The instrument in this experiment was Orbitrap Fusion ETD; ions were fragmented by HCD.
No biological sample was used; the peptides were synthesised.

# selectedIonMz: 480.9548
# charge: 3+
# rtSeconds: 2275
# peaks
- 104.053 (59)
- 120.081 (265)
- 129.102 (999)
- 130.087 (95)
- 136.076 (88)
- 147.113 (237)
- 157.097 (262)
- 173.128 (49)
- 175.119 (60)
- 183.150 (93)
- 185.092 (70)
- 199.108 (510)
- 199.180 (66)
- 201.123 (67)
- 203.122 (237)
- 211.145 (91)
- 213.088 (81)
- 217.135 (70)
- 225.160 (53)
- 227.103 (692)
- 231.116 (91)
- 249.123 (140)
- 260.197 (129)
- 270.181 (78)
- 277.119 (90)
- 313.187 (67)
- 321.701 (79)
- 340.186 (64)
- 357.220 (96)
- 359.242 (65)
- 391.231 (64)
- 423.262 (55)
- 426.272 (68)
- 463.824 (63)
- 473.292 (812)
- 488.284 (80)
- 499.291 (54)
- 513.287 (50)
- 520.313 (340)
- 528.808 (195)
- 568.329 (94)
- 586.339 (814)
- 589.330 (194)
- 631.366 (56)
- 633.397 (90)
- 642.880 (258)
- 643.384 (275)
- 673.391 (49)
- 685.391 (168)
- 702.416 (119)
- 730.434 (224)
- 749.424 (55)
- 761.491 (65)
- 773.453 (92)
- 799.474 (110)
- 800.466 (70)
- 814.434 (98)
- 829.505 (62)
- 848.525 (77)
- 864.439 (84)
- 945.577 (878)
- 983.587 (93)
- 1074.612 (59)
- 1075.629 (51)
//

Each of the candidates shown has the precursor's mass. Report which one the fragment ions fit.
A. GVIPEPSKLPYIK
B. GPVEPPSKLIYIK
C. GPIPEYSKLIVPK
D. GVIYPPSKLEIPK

Answer: A

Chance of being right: 99%
Labelled peaks: 129.102 is a2+, 130.087 is y1-NH3+, 136.076 is Y immonium, 147.113 is y1+, 157.097 is b2+, 183.150 is IP-CO internal, 185.092 is PS internal, 199.108 is PE-CO internal, 211.145 is IP internal, 227.103 is PE internal, 260.197 is y2+, 270.181 is b3+, 313.187 is PSK internal, 340.186 is IPE internal, 391.231 is y10+++, 423.262 is y3+, 426.272 is PSKL internal, 473.292 is y8++, 520.313 is y4+, 528.808 is y9-H2O++, 586.339 is y10++, 633.397 is y5+, 642.880 is y11++, 643.384 is y11++ 13C, 761.491 is y6+, 848.525 is y7+, 945.577 is y8+, 1074.612 is y9+, 1075.629 is y9+ 13C